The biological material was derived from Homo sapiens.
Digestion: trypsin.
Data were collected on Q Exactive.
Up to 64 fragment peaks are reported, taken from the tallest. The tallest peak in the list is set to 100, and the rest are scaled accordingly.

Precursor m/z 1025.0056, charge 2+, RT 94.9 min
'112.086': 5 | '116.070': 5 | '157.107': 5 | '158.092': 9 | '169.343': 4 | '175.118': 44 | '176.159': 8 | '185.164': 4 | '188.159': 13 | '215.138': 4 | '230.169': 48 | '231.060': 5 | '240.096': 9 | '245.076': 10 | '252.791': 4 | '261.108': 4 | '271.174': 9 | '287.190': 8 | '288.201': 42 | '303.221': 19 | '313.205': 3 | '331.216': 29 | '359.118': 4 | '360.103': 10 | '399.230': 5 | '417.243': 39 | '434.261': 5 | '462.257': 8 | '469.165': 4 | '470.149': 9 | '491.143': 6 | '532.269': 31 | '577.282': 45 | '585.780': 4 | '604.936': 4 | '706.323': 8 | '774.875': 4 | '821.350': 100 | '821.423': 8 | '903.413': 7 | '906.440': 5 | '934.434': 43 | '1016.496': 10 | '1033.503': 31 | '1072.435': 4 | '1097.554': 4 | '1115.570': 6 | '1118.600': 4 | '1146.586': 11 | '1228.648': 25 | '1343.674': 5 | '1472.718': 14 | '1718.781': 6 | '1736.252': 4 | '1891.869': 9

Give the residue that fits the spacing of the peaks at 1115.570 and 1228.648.
A residue mass of 113.084, that of leucine or isoleucine (L/I), matches the observed gap of 113.078.

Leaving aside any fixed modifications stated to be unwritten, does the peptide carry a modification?
Yes. Present: a TMT 6/10/11-plex tag on the N-terminus.

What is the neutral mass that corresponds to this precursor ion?
The value is 2047.997 Da, the product of (m/z − 1.00728) and 2.

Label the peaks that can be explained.
175.118 [y1]; 288.201 [y2]; 417.243 [y3]; 532.269 [y4]; 903.413 [y7]; 1016.496 [y8]; 1115.570 [y9]; 1228.648 [y10]; 1343.674 [y11]; 1472.718 [y12]; 1718.781 [y14]; 331.216 [b1]; 462.257 [b2]; 577.282 [b3]; 706.323 [b4]; 821.350 [b5]; 934.434 [b6]; 1033.503 [b7]; 1146.586 [b8]; 157.107 [y1-H2O]; 158.092 [y1-NH3]; 271.174 [y2-NH3]; 399.230 [y3-H2O]; 1097.554 [y9-H2O]; 303.221 [a1]; 434.261 [a2]; 906.440 [a6]; 231.060 [int. DD]; 245.076 [int. DE]; 359.118 [int. QDD]; 360.103 [int. DED]; 491.143 [int. MDED]; 112.086 [immonium R-NH3]; 230.169 [whole tag]

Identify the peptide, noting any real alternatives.
[TMT6plex]-TMDEDIVIQQDDEIR (prob. 0.99)

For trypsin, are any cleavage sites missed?
No missed sites.

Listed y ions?
y1, y2, y3, y4, y7, y8, y9, y10, y11, y12 and y14.

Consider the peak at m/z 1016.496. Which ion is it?
What appears at m/z 1016.496 is y8, namely the last 8 residues (IQQDDEIR), charge 1+.